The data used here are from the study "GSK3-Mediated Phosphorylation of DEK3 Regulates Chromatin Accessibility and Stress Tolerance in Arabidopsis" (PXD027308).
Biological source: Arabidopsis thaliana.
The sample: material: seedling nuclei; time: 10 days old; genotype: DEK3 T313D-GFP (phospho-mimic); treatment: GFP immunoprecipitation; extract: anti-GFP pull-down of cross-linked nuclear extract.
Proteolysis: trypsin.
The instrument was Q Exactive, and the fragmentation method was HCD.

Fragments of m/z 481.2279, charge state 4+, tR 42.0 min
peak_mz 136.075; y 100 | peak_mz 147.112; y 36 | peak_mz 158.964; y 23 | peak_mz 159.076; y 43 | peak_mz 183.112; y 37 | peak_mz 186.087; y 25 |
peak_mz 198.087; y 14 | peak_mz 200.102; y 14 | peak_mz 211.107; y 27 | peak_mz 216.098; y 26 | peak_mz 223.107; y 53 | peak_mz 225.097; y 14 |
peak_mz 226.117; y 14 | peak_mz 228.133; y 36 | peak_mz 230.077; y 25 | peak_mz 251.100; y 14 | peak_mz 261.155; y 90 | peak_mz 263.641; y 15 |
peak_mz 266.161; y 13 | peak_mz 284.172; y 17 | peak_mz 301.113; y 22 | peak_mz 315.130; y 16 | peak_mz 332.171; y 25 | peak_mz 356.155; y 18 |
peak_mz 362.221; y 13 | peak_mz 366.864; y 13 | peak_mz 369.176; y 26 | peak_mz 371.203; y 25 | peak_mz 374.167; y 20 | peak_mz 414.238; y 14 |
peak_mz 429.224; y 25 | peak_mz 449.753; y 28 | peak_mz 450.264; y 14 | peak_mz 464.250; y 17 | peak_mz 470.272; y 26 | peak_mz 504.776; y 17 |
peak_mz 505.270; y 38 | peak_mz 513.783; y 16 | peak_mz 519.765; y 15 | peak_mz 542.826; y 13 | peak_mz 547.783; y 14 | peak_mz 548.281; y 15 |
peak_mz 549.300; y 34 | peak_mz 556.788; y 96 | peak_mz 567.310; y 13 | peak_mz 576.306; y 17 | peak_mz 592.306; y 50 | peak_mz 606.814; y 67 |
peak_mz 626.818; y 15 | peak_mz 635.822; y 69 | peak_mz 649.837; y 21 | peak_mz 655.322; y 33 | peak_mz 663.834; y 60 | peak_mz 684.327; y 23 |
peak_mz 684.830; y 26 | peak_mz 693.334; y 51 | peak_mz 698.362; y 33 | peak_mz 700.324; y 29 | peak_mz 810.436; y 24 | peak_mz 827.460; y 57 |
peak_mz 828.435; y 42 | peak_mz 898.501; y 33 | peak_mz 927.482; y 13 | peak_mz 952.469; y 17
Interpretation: ASQSYDSAGQVKDDVSHK
Posterior probability: 0.99
Modified residues: none
Monoisotopic mass: 1920.8813 Da
Matched intensity: 48%
Bond coverage: 12 of 17
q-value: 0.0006
Residues whose order the peaks leave open: A1-S2, Q3-S4, G9-Q10, V11-K12
Fragment annotation: imm Y = 136.075 | y1 = 147.112 | b2 = 159.076 | internal-GQ = 186.087 | internal-SQ-H2O = 198.087 | internal-SQ = 216.098 | internal-SY-CO = 223.107 | internal-SH = 225.097 | internal-QV = 228.133 | internal-SY = 251.100 | y2-H2O = 266.161 | y2 = 284.172 | b4-H2O = 356.155 | y3 = 371.203 | b4 = 374.167 | y8 2+ = 464.250 | y4 = 470.272 | y9-NH3 2+ = 519.765 | y10-H2O 2+ = 547.783 | y10-H2O 2+ iso1 = 548.281 | y10 2+ = 556.788 | y11 2+ = 592.306 | y12-H2O 2+ = 626.818 | y12 2+ = 635.822 | y13-H2O 2+ = 684.327 | y13-H2O 2+ iso1 = 684.830 | y13 2+ = 693.334 | y6 = 700.324 | y8 = 927.482